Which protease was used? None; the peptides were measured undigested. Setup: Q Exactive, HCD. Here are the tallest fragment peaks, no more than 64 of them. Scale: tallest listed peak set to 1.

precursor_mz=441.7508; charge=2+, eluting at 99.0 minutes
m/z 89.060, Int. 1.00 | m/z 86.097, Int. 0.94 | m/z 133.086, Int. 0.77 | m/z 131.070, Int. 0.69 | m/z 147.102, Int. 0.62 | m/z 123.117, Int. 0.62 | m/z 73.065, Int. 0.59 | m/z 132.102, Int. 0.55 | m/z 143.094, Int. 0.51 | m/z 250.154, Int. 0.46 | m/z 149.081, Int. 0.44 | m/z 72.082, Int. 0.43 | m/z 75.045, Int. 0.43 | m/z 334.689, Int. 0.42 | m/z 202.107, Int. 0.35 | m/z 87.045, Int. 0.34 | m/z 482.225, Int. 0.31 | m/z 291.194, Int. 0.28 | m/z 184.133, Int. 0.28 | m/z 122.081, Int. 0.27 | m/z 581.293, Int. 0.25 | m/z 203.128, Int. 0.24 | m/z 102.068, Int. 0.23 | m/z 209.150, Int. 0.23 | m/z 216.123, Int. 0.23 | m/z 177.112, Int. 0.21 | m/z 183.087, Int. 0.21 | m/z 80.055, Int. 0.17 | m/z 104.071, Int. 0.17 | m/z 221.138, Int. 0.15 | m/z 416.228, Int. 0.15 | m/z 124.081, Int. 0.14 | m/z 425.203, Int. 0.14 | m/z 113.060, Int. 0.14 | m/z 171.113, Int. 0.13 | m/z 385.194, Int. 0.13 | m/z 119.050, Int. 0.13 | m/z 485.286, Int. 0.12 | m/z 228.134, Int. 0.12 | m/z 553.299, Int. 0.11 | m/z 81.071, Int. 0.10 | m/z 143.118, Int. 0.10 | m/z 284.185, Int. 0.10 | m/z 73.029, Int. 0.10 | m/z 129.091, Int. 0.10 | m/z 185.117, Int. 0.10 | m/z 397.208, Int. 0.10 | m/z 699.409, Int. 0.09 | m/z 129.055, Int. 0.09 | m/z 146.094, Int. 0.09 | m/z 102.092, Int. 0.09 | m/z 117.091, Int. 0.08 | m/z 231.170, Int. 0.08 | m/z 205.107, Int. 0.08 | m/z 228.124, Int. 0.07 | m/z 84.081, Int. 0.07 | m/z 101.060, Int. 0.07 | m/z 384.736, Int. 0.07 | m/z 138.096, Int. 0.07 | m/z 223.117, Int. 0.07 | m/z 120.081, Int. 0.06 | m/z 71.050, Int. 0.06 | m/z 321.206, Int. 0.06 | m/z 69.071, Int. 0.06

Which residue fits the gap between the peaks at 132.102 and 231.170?
The separation is 99.068, consistent with valine (V) at residue mass 99.068.

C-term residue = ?
It is leucine or isoleucine (L/I).

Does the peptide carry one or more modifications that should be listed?
Yes; cyclisation to pyroglutamate on the N-terminus.

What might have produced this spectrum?
(pyro)-QEALGVAVI (prob. 98%)

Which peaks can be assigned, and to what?
imm(L/I) = 86.10, y1 = 132.10, imm(V) = 72.08, b5 = 482.23, b6 = 581.29, b4 = 425.20, a6 = 553.30, a4 = 397.21, y2 = 231.17

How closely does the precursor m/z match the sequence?
Theoretical m/z 441.7502; mass error +1.4 ppm.

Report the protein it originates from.
Thymidine kinase, cytosolic (TK1, P04183), residues 86 to 94.

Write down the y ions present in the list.
y1 and y2.

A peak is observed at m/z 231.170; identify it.
The ion y2 gives the peak at m/z 231.170; it corresponds to the last 2 residues (VI), charge 1+.